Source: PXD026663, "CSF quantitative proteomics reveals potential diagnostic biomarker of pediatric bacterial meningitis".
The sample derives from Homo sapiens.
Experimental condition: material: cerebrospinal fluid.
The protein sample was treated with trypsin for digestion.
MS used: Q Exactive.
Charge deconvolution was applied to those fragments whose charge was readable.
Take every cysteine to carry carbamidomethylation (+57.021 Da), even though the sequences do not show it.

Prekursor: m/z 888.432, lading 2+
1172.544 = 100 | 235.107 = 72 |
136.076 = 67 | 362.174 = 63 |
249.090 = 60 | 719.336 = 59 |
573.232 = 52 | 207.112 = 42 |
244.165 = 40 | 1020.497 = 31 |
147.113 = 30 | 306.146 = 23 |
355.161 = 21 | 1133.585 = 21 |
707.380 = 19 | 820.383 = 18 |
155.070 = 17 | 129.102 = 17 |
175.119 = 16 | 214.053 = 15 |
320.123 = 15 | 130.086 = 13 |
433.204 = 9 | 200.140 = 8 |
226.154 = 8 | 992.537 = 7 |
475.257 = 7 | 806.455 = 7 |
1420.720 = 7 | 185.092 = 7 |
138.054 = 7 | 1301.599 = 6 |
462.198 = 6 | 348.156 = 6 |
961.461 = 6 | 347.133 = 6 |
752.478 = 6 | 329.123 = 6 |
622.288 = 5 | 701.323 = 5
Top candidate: YAASSYLSLTPEQW[Trp->Kynurenin]R
Reliability: fairly high
Lower-ranked matches: n/a
PTMs: oxidation to kynurenine on W14
Chemical formula: C80H118N20O26
Theoretical neutral mass: 1774.8526 Da
Explained intensity: 42%
Backbone bonds with an ion: 8 of 14
Taxon: Homo sapiens
Peak annotations:
y1 175.119
y4 622.288
y5 719.336
y6 820.383
y8 1020.497
y9 1133.585
b2 235.107
b3 306.146
y5-H2O 701.323
b5-H2O 462.198
a2 207.112
internal PEQ 355.161
imm Y 136.076